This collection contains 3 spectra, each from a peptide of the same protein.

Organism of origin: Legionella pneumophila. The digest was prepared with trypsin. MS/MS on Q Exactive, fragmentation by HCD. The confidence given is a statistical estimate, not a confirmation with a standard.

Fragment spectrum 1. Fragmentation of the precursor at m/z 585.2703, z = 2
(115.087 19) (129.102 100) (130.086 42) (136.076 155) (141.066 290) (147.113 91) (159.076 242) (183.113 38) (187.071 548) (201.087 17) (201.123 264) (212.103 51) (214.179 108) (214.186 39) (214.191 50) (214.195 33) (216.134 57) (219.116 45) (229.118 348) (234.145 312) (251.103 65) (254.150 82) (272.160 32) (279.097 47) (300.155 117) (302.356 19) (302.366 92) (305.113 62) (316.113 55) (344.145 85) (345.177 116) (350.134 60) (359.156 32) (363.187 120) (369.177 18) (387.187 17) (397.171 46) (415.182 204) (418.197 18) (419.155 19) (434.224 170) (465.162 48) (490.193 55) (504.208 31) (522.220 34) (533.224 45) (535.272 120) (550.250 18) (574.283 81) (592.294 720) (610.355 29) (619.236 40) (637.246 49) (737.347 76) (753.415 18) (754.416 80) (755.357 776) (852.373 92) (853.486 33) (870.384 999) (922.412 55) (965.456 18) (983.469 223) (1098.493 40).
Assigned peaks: y1 +K (147.113); y2 +S (234.145); y3 +E (363.187); y4 +A (434.224); y5 +T (535.272); y6 +G (592.294); y7 +Y (755.357); y8 +D (870.384); y9 +I (983.469); y10 +D (1098.493); b2 +AD (187.071); b3 +I (300.155); b4 +D (415.182); y1-H2O (129.102); y1-NH3 (130.086); y2-H2O (216.134); y3-H2O (345.177); y6-H2O (574.283); y7-H2O (737.347); y7-H2O²⁺ (369.177); y8-H2O (852.373); y9-H2O (965.456); b4-H2O (397.171); a2 (159.076); a3 (272.160); a4 (387.187); internal AE (201.087); internal DI-CO (201.123); internal DI (229.118); internal DY-CO (251.103); internal DY (279.097); internal DID (344.145); internal GTAE (359.156); immonium Y (136.076)
First choice: ADIDYGTAESK (99%)

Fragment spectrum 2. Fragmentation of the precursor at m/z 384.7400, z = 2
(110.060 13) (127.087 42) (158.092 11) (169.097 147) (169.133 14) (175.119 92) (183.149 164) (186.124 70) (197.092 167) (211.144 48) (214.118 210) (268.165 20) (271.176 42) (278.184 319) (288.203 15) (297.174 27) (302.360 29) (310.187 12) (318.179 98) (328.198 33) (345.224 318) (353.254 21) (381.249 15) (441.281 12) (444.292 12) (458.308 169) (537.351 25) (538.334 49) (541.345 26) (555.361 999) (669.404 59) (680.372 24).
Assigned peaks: y1 +R (175.119); y2 +I (288.203); y3 +G (345.224); y4 +I (458.308); y5 +P (555.361); y5²⁺ (278.184); y6 +N (669.404); b2 +VN (214.118); y1-NH3 (158.092); y2-NH3 (271.176); y3-NH3 (328.198); y4-NH3 (441.281); y5-NH3 (538.334); b2-NH3 (197.092); a2 (186.124); internal PI-CO (183.149); internal PI (211.144); internal PIG (268.165); internal PIGI (381.249)
First choice: VNPIGIR (99%)

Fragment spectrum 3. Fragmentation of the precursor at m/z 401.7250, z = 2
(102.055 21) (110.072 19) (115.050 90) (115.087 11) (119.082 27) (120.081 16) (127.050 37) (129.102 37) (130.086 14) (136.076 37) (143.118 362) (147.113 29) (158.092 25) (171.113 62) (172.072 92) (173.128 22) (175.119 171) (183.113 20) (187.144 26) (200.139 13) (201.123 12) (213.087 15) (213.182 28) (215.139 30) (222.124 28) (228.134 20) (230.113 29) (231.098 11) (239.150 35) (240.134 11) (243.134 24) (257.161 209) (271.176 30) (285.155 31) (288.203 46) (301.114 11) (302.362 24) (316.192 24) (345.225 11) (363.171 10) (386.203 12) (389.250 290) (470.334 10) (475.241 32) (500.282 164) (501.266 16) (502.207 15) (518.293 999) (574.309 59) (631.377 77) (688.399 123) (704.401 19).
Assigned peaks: y1 +R (175.119); y2 +L (288.203); y3 +T (389.250); y4 +E (518.293); y5 +I (631.377); y5²⁺ (316.192); y6 +G (688.399); b2 +GG (115.050); b3 +G (172.072); b4 +I (285.155); y1-NH3 (158.092); y2-NH3 (271.176); y4-H2O (500.282); y4-NH3 (501.266); a4 (257.161); internal GI-CO (143.118); internal GI (171.113); internal TL-CO (187.144); internal ET-H2O (213.087); internal TL (215.139); internal GGI (228.134); internal ET (231.098); internal IE (243.134); immonium E (102.055)
First choice: GGGIETLR (99%)

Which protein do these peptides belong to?
Small ribosomal subunit protein uS3 (rpsC, Q5ZYN7).

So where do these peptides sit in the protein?
VNPIGIR (5-11), GGGIETLR (80-87), ADIDYGTAESK (179-189).

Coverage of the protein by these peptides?
Residues covered: 26; residues in the protein: 218; coverage: 12%.